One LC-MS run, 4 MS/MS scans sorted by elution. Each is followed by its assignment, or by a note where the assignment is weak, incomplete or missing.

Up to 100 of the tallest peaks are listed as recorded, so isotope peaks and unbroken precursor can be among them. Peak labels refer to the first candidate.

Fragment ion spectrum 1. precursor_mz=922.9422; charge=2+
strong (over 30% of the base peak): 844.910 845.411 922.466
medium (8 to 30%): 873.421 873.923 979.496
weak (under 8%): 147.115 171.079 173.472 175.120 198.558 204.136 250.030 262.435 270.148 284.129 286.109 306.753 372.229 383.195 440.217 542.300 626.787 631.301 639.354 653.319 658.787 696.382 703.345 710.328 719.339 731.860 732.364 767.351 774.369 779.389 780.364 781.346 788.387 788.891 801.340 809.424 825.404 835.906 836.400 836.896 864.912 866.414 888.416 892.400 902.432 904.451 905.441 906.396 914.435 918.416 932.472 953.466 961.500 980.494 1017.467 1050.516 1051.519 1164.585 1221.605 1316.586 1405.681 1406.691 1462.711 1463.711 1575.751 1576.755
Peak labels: y1 147.12, internal-GP[Oxidation] 171.08, y2 204.14, b3 270.15, internal-GP[Oxidation]P[Oxidation] 284.13, y4 372.23, b4 383.20, b5 440.22, y6 542.30, y7 639.35, y8 696.38, y16^2 703.35, y17^2 731.86, y17^2+i 732.36, y18-H2O^2 779.39, y18^2 788.39, y18^2+i 788.89, y9 809.42, y19-H2O^2 835.91, y19-NH3^2 836.40, y19-NH3^2+i 836.90, y19^2 844.91, y19^2+i 845.41, y20-NH3^2 864.91, b10 866.41, y20^2 873.42, y20^2+i 873.92, y10-NH3 905.44, b11-NH3 906.40, prec-NH3^2 914.44, y11 979.50, y11+i 980.49, y12 1050.52, y12+i 1051.52, y13 1164.59, y14 1221.61, y16 1405.68, y16+i 1406.69, y17 1462.71, y17+i 1463.71, y18 1575.75, y18+i 1576.76
Putative peptide: VGP[Oxidation]P[Oxidation]GPSGNAGP[Oxidation]P[Oxidation]GPP[Oxidation]GPAGK
Confidence: 75%
Runners-up: nothing close

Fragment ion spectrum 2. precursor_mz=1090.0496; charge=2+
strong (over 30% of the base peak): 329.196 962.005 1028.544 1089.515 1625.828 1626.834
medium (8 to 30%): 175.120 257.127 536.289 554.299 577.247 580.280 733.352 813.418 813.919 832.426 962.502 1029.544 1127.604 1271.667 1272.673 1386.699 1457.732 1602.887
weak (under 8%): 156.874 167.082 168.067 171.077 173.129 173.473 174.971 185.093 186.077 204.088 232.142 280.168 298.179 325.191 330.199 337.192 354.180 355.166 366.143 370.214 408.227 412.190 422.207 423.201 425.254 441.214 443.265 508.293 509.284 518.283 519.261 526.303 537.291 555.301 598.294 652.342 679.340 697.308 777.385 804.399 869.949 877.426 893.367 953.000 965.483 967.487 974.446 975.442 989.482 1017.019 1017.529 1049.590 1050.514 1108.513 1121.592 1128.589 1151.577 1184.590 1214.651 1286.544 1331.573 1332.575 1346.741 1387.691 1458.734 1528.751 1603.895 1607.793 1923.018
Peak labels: internal-PS-H2O 167.08, y1 175.12, internal-PS 185.09, y2 232.14, b3 257.13, internal-PSI-H2O 280.17, internal-PSI 298.18, y3 329.20, y3+i 330.20, b4 354.18, internal-PAAD 355.17, internal-PAADG 412.19, b5-H2O 423.20, b5 441.21, a6 526.30, b6-H2O 536.29, b6-H2O+i 537.29, b6 554.30, b6+i 555.30, y5 577.25, y6 733.35, y16-H2O^2 804.40, y16^2 813.42, y16^2+i 813.92, y7 832.43, y17^2 869.95, y19-H2O^2 953.00, y19^2 962.01, y19^2+i 962.50, b11 965.48, y20-H2O^2 1017.02, y20-H2O^2+i 1017.53, y9 1028.54, y9+i 1029.54, y10 1127.60, b13 1151.58, y11 1214.65, y12 1271.67, y12+i 1272.67, y13 1386.70, y13+i 1387.69, y14 1457.73, y14+i 1458.73, y15 1528.75, b17 1602.89, b17+i 1603.90, y16-H2O 1607.79, y16 1625.83, y16+i 1626.83, y19 1923.02
Putative peptide: GAQPSIPAADGSVPVVRPC[Trioxidation]PGR
Confidence: 90%
Runners-up: nothing close

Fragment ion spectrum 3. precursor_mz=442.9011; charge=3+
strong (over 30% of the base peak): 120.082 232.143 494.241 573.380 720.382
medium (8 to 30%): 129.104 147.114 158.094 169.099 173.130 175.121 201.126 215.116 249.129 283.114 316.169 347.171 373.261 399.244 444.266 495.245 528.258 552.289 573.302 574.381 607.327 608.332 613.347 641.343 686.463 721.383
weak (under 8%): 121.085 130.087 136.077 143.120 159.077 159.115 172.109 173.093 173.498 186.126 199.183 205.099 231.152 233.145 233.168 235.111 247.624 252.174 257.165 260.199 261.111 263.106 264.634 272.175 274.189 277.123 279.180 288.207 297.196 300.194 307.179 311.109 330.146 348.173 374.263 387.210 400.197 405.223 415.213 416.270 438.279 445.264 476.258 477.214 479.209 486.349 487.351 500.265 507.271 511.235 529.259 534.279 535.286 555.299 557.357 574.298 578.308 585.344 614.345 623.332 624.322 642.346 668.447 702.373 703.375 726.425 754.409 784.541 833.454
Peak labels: immonium F 120.08, immonium F+i 121.09, y1-NH3 158.09, internal-PA 169.10, y1 175.12, y2-NH3 215.12, y2 232.14, y2+i 233.15, internal-FD-CO 235.11, y4^2 247.62, a2 249.13, internal-FD 263.11, b2 277.12, internal-KPA 297.20, internal-PAF 316.17, y3-NH3 330.15, y3 347.17, y3+i 348.17, b3-H2O 387.21, b3 405.22, internal-KPAF 444.27, y4-NH3 477.21, y4 494.24, y4+i 495.25, b5-H2O 555.30, y5 607.33, y5+i 608.33, b6-H2O 702.37, b6-H2O+i 703.38, b6 720.38, b6+i 721.38
Putative peptide: M[Dioxidation]LKPAFIFDGR
Confidence: 90%
Runners-up: nothing close

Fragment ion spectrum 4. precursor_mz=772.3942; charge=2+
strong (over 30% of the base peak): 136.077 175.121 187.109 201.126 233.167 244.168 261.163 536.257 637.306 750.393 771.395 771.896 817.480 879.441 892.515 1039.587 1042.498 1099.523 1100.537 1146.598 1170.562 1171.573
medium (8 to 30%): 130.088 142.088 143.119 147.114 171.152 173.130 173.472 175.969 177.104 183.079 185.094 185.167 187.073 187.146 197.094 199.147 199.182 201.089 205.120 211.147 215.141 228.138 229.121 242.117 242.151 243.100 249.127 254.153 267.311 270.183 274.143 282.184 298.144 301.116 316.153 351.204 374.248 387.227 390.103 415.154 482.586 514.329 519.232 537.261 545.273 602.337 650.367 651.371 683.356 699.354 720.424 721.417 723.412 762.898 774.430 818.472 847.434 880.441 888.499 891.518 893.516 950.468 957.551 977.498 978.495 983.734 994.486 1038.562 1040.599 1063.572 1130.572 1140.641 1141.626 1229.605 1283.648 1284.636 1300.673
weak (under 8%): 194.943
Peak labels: immonium Y 136.08, y1 175.12, a2 233.17, internal-LAG 242.15, b2 261.16, b3 374.25, y4-NH3 519.23, y4 536.26, y4+i 537.26, y5 637.31, y6 750.39, y7 879.44, y7+i 880.44, y8 1042.50, y9 1099.52, y10 1170.56, y10+i 1171.57, y11 1283.65
Putative peptide: LFLAGYELTPTM[Dioxidation]R
Confidence: 85%
Runners-up: nothing close

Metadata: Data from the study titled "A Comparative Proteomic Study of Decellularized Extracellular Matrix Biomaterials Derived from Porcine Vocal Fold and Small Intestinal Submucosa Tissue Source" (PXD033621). Taxonomy: Sus scrofa. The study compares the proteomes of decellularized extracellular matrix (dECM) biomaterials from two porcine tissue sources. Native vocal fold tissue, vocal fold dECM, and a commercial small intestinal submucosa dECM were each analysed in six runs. The sample was digested using trypsin. Run on Orbitrap Fusion.